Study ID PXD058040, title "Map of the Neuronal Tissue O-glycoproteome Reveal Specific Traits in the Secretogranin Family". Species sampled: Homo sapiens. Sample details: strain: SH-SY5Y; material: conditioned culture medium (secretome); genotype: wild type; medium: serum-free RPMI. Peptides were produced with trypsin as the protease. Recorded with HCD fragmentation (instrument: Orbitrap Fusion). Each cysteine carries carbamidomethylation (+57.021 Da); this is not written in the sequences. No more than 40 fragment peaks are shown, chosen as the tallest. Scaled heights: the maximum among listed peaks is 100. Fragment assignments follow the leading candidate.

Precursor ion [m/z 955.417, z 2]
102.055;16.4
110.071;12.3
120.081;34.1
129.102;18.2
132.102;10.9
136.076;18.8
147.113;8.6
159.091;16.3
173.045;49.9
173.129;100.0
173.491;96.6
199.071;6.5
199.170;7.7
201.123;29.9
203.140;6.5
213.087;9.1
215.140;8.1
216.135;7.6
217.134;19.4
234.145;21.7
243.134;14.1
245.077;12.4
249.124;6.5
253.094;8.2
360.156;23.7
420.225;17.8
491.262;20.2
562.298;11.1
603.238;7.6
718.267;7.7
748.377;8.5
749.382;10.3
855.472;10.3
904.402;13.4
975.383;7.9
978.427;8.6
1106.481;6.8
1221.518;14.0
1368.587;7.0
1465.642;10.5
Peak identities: 147.113 -> y1 +K, 234.145 -> y2 +S, 420.225 -> y3 +W, 491.262 -> y4 +A, 562.298 -> y5 +A, 748.377 -> y6 +W, 978.427 -> y8 +DD, 1106.481 -> y9 +Q, 1221.518 -> y10 +D, 1368.587 -> y11 +F, 1465.642 -> y12 +P, 201.123 -> b2 +SI, 129.102 -> y1-H2O, 216.135 -> y2-H2O, 173.129 -> a2, 213.087 -> DP internal, 215.140 -> IE-CO internal, 243.134 -> IE internal, 245.077 -> ED internal, 360.156 -> DPF internal, 603.238 -> PFDQD internal, 718.267 -> PFDQDD internal, 102.055 -> immonium E, 120.081 -> immonium F, 159.091 -> immonium W
Possible sequences:
* SIEDPFDQDDWAAWSK	0.99
Elemental formula: C86H116N20O30
Theoretical neutral mass: 1908.8166 Da
Share of listed intensity explained: 61%
Termini: one end was not made by the enzyme
Residues the ladder does not order: S1-I2, E3-D4